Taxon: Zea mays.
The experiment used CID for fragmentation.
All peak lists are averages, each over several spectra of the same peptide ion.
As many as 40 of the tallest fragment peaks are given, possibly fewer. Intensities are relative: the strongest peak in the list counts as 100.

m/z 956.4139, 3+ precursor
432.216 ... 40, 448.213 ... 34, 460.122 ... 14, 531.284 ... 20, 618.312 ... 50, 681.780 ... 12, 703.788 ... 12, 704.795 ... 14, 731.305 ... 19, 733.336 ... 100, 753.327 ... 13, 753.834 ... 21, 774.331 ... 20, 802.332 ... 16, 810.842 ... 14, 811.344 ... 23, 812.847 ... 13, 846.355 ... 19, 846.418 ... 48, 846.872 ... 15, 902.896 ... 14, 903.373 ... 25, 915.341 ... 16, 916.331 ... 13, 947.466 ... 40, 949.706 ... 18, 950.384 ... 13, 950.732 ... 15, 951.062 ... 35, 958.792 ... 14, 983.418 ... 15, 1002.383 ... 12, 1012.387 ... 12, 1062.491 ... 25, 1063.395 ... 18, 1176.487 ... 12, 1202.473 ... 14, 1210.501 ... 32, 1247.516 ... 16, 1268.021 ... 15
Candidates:
1. GIYNPNDEC(cam)LADVDDNDTLDSVEQR | 0.99
Modified residues: carbamidomethylation on C9; Formula: C116H179N33O50S; Calculated mass: 2866.2199 Da; Matched intensity: 77%; Residues whose order the peaks leave open: G1-N4, P5-D7, D14-N16, E23-R25
Assignments: 432.216 [y3] | 448.213 [b4] | 460.122 [DDND internal] | 531.284 [y4] | 618.312 [y5] | 703.788 [y12 2+] | 733.336 [y6] | 753.327 [y13 2+] | 753.834 [y13 2+ M+1] | 774.331 [b7] | 802.332 [y14-NH3 2+] | 810.842 [y14 2+] | 811.344 [y14 2+ M+1] | 846.355 [y15 2+] | 846.418 [y7] | 902.896 [y16 2+] | 903.373 [b8] | 947.466 [y8] | 950.384 [prec-H2O 3+] | 950.732 [prec-NH3 3+] | 951.062 [prec-NH3 3+ M+1] | 1062.491 [y9] | 1063.395 [b9] | 1176.487 [b10] | 1210.501 [y21 2+] | 1247.516 [b11]